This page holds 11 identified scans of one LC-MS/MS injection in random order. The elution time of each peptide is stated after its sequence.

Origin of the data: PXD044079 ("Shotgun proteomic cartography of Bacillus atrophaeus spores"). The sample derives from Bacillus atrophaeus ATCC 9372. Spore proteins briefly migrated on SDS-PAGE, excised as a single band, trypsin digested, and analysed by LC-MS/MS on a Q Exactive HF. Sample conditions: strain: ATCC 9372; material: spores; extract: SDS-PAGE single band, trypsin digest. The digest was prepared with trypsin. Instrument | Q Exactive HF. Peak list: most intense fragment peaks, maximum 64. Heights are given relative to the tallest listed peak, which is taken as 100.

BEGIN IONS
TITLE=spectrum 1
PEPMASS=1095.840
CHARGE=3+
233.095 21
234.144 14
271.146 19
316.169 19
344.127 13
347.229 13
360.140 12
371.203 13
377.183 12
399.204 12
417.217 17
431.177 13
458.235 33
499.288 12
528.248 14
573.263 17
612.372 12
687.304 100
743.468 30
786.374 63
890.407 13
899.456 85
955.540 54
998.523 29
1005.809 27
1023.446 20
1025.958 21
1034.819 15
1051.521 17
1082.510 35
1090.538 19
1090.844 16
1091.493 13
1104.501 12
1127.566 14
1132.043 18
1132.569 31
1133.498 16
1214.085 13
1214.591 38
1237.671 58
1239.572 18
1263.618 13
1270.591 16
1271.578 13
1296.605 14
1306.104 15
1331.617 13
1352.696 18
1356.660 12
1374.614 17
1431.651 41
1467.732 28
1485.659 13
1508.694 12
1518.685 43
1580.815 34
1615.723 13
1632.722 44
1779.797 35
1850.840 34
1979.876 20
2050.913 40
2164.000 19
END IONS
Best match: AIMTEEANYVIAEAFNSGC[+57.0215]SEVLVNDSHSK
Certainty: 99%
Runners-up: none found
Annotated peaks: 233.10: internal-MT; 234.14: y2; 316.17: b3; 360.14: internal-TEE; 371.20: y3; 377.18: internal-NYV; 399.20: b4-18; 417.22: b4; 431.18: internal-TEEA; 458.24: y4; 528.25: b5-18; 573.26: y5; 687.30: y6; 786.37: y7; 890.41: y16^2; 899.46: y8; 998.52: y9; 1023.45: b9; 1025.96: y19^2; 1082.51: y20^2; 1104.50: b10-18; 1127.57: y10; 1132.04: y21^2; 1214.59: y11; 1270.59: y23^2; 1306.10: y24^2; 1431.65: y13; 1485.66: y27^2; 1518.69: y14; 1632.72: y15; 1779.80: y16; 1850.84: y17; 1979.88: y18; 2050.91: y19; 2164.00: y20
Eluted at 113.4 min

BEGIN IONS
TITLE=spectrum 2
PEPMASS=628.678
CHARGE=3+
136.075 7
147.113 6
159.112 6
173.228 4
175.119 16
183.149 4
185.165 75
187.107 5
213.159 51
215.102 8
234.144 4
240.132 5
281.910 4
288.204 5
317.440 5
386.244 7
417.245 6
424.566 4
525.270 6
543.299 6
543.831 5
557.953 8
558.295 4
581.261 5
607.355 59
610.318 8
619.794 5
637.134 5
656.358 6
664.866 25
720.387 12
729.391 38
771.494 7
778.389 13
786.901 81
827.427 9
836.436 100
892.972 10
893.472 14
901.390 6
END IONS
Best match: VLVDEDGAAKDVVIRER
Certainty: 99%
Runners-up: none found
Annotated peaks: 175.12: y1; 185.17: a2; 187.11: internal-VD-28; 213.16: b2; 215.10: internal-VD; 386.24: y6^2; 607.36: y11^2; 656.36: y12-17^2; 664.87: y12^2; 720.39: y13-18^2; 729.39: y13^2; 778.39: y14-17^2; 786.90: y14^2; 827.43: y15-18^2; 836.44: y15^2; 892.97: y16^2; 893.47: y16^2 isotope
Eluted at 59.4 min

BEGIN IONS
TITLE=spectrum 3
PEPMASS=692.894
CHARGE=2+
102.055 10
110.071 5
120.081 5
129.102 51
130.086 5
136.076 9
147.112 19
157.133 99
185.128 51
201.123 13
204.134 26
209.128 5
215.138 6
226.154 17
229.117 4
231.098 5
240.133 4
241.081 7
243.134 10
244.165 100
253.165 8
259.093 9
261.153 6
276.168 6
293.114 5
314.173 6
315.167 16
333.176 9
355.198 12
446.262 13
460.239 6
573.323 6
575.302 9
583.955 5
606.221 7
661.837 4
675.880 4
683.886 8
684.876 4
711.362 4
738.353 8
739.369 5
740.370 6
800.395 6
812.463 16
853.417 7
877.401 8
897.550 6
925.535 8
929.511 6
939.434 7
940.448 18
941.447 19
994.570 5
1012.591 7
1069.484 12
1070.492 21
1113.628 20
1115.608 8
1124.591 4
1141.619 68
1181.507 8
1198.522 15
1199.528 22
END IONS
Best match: LRGEGVSILSEPK
Certainty: 99%
Runners-up: none found
Annotated peaks: 102.06: imm. E; 129.10: y1-18; 130.09: y1-17; 147.11: y1; 226.15: y2-18; 244.17: y2; 253.17: b2-17; 355.20: y3-18; 460.24: y4; 573.32: y5; 683.89: prec-18^2; 812.46: b8; 897.55: a9; 925.54: b9; 994.57: b10-18; 1113.63: a11; 1124.59: b11-17; 1141.62: b11
Probably co-isolated: ALEESNYELEGK (2+, m/z 691.33): 185.13: b2; 204.13: y2; 314.17: b3; 333.18: y3; 446.26: y4; 575.30: y5; 939.43: y8
Eluted at 55.7 min

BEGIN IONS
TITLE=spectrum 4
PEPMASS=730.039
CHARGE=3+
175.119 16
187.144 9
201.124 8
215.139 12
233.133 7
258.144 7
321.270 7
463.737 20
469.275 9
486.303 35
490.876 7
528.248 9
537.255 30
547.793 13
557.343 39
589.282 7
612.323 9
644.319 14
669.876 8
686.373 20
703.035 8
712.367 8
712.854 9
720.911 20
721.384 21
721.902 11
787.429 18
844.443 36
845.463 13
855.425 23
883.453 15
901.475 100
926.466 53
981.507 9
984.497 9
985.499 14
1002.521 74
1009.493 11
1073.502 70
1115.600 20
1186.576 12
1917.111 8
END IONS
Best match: VIQRGDADAM[+15.9949]ITGGTEAPLTR
Certainty: 99%
Runners-up: none found
Annotated peaks: 175.12: y1; 187.14: internal-IT-28; 215.14: internal-IT; 463.74: b9^2; 469.28: y4-17; 486.30: y4; 528.25: b10-18^2; 537.26: b10^2; 557.34: y5; 644.32: b12^2; 686.37: y6; 787.43: y7; 844.44: y8; 855.43: b8; 883.45: y9-18; 901.48: y9; 926.47: b9; 984.50: y10-18; 985.50: y10-17; 1002.52: y10; 1073.50: b10; 1115.60: y11; 1186.58: b11
Eluted at 57.8 min

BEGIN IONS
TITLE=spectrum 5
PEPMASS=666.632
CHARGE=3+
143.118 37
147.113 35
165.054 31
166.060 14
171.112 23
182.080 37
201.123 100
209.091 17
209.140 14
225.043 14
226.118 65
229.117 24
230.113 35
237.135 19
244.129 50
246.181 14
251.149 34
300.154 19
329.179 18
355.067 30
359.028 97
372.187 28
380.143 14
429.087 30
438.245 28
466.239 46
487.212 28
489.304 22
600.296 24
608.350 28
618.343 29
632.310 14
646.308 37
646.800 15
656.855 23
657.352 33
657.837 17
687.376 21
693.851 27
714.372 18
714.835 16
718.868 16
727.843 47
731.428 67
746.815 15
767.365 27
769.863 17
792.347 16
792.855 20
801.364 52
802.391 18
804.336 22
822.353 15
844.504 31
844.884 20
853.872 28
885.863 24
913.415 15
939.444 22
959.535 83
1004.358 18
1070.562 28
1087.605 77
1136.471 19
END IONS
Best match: TQVHPWEREQYM[+15.9949]SQY
Certainty: 99%
Runners-up: none found
Annotated peaks: 182.08: y1; 230.11: b2; 329.18: b3; 380.14: y3-17; 438.25: a4; 466.24: b4; 646.31: b10^2; 727.84: b11^2; 792.35: b12-18^2; 792.86: b12-17^2; 801.36: b12^2; 844.88: b13^2
Eluted at 55.7 min

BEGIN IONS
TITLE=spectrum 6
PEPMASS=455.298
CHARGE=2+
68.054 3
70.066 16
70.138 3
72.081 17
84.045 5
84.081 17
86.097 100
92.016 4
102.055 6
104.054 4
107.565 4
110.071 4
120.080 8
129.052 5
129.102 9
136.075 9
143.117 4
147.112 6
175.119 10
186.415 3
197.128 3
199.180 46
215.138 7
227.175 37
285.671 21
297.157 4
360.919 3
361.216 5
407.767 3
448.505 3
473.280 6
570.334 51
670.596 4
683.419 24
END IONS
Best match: IILPQAVR
Certainty: 99%
Runners-up: none found
Annotated peaks: 70.07: imm. P; 72.08: imm. V; 84.05: imm. Q-17; 86.10: imm. L/I; 175.12: y1; 199.18: a2; 227.18: b2; 285.67: y5^2; 297.16: internal-PQA; 473.28: y4; 570.33: y5; 683.42: y6
Eluted at 67.9 min

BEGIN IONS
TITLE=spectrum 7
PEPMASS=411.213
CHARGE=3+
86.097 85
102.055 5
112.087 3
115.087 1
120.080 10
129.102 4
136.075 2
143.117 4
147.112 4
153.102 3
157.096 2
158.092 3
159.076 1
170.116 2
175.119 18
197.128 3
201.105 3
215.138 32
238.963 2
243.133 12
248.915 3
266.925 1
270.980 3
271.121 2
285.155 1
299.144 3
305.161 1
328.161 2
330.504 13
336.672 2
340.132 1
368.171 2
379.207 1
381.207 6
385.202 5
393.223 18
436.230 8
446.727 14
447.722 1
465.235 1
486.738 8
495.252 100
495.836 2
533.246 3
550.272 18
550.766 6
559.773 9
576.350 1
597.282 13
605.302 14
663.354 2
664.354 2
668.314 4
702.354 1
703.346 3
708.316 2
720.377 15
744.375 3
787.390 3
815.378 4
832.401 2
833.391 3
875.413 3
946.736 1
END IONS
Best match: IEPMRPDAFR
Certainty: 99%
Runners-up: none found
Annotated peaks: 86.10: imm. L/I; 102.06: imm. E; 112.09: imm. R-17; 120.08: imm. F; 158.09: y1-17; 175.12: y1; 215.14: a2; 243.13: b2; 305.16: y2-17; 330.50: y8^3; 381.21: y6^2; 385.20: internal-PMR; 393.22: y3; 446.73: y7^2; 486.74: y8-17^2; 495.25: y8^2; 550.77: y9-18^2; 559.77: y9^2; 597.28: internal-PMRPD; 605.30: y5; 668.31: internal-PMRPDA; 744.38: y6-17; 875.41: y7-17
Probably co-isolated: VGINGFGR (2+, m/z 410.23): 157.10: b2; 379.21: y3; 436.23: y4; 550.27: y5; 663.35: y6; 720.38: y7
Eluted at 56.5 min

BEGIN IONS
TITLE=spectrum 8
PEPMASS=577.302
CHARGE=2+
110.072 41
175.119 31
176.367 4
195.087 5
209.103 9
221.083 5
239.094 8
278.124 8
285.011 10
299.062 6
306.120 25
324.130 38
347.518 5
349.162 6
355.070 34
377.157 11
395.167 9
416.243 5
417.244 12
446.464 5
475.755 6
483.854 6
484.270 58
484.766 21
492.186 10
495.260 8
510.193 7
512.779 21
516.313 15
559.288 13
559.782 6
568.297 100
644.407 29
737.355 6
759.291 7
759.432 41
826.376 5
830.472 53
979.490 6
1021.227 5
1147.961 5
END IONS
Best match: EGHADKVIER
Certainty: 99%
Runners-up: none found
Annotated peaks: 110.07: imm. H; 175.12: y1; 195.09: internal-GH; 209.10: internal-HA; 306.12: b3-18; 324.13: b3; 377.16: b4-18; 395.17: b4; 417.24: y3; 475.76: y8-17^2; 484.27: y8^2; 492.19: b5-18; 510.19: b5; 512.78: y9^2; 516.31: y4; 568.30: prec-18^2; 644.41: y5; 737.36: b7; 759.43: y6; 830.47: y7; 979.49: b9
Eluted at 13.9 min

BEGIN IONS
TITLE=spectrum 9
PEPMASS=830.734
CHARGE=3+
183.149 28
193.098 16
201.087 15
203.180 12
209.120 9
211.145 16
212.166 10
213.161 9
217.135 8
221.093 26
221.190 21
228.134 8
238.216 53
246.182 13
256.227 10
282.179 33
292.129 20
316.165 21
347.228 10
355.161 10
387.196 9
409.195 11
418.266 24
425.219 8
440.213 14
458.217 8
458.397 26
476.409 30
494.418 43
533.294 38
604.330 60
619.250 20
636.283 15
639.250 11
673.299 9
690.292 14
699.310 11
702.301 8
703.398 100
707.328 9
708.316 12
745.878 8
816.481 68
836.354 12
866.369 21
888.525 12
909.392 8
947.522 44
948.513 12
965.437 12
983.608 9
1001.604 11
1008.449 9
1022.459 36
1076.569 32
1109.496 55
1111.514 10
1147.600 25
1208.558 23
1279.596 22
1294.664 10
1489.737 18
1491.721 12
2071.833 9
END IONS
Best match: GYAMNVAETASTFAEMIVADATVK
Certainty: 99%
Runners-up: none found
Annotated peaks: 193.10: a2; 201.09: internal-AE; 213.16: internal-IV; 221.09: b2; 246.18: y2; 292.13: b3; 347.23: y3; 418.27: y4; 533.29: y5; 604.33: y6; 619.25: b6-17; 636.28: b6; 690.29: b7-17; 703.40: y7; 707.33: b7; 816.48: y8; 836.35: b8; 947.52: y9; 1008.45: b10; 1076.57: y10; 1147.60: y11; 1208.56: y23-17^2; 1294.66: y12
Probably co-isolated: FSVLTAVGLLPIAVSGVNIDDMMK (3+, m/z 830.78): 409.20: y3; 639.25: y5; 866.37: y7; 888.53: b9; 965.44: y8; 1001.60: b10; 1022.46: y9; 1109.50: y10; 1279.60: y12; 1489.74: y14
Eluted at 123.3 min

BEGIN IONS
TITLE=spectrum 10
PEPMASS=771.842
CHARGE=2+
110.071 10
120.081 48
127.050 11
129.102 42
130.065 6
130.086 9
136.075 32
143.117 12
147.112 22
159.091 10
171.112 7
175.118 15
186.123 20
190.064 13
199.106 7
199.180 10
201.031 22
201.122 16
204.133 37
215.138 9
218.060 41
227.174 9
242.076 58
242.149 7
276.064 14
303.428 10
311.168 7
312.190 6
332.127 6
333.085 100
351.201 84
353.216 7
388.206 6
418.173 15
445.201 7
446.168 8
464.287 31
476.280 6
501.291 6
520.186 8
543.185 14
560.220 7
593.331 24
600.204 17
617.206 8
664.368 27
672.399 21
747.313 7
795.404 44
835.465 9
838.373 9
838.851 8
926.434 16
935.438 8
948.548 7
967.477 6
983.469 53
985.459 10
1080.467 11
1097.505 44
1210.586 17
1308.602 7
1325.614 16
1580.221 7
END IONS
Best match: GC[+57.0215]DLNGMMAEIFGK
Certainty: 99%
Runners-up: none found
Annotated peaks: 120.08: imm. F; 129.10: y1-18; 130.09: y1-17; 147.11: y1; 186.12: y2-18; 190.06: a2; 204.13: y2; 218.06: b2; 276.06: internal-C[+57.0215]D; 332.13: internal-MAE; 333.09: b3; 351.20: y3; 418.17: a4; 446.17: b4; 464.29: y4; 543.19: b5-17; 560.22: b5; 593.33: y5; 600.20: b6-17; 664.37: y6; 795.40: y7; 926.43: y8; 983.47: y9; 1080.47: y10-17; 1097.51: y10; 1210.59: y11; 1308.60: y12-17; 1325.61: y12
Eluted at 116.5 min

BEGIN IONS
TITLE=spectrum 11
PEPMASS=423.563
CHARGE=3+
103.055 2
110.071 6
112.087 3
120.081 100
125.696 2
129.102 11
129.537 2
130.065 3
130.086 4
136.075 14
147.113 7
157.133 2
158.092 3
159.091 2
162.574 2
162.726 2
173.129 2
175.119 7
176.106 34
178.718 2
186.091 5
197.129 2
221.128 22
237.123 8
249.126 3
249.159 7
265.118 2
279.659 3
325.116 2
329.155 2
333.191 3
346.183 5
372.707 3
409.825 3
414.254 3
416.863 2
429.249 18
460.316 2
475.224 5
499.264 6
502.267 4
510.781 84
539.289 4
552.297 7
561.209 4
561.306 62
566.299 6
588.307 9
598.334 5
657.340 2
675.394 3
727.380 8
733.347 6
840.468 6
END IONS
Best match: FTYIRLENGR
Certainty: 99%
Runners-up: none found
Annotated peaks: 112.09: imm. R-17; 120.08: imm. F; 136.08: imm. Y; 158.09: y1-17; 175.12: y1; 221.13: a2; 237.12: internal-TY-28; 249.13: b2; 265.12: internal-TY; 329.16: y3-17; 346.18: y3; 372.71: y6^2; 429.25: y7^2; 475.22: y4; 502.27: y8-17^2; 510.78: y8^2; 552.30: y9-18^2; 561.31: y9^2; 588.31: y5; 727.38: y6-17; 840.47: y7-17
Eluted at 58.5 min